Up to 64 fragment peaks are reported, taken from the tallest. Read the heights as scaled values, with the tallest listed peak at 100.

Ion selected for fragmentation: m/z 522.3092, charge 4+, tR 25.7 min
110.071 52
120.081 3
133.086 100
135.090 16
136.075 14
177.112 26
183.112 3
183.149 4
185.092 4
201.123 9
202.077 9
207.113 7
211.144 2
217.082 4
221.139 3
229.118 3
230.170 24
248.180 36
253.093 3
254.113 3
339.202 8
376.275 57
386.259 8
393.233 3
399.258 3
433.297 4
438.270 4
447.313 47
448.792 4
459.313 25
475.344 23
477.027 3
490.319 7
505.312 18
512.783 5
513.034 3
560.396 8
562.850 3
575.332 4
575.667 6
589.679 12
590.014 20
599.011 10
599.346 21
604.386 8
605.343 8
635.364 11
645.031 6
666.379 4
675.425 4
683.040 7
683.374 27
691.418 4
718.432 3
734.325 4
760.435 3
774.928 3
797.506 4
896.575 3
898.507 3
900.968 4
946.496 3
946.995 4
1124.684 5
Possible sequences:
- TK(+229.16)PLQVVEPSSSEVK(+229.16) 99%
PTMs: a TMT 6/10/11-plex tag on K2 and a TMT 6/10/11-plex tag on K15 | Intensity explained: 22% | Bonds covered: 8 of 14 | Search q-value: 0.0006 | Residues whose order the peaks leave open: T1-K2, P3-Q5, V7-E8, P9-S11
Ions assigned: cleaved tag 230.170 | y1 376.275 | b5^2+ 399.258 | b6^2+ 448.792 | b2 459.313 | y2 475.344 | b8^2+ 562.850 | y3 604.386 | y4 691.418 | y5-18 760.435 | b5 797.506 | b6 896.575 | b8 1124.684

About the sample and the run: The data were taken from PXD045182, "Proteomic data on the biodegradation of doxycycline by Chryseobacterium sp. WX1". The sample material stems from Chryseobacterium sp. P567. Conditions of this sample: strain: WX1; material: cells; time: 24 h; medium: doxycycline degradation medium. The protease used was trypsin. Setup: Orbitrap Exploris 480, HCD.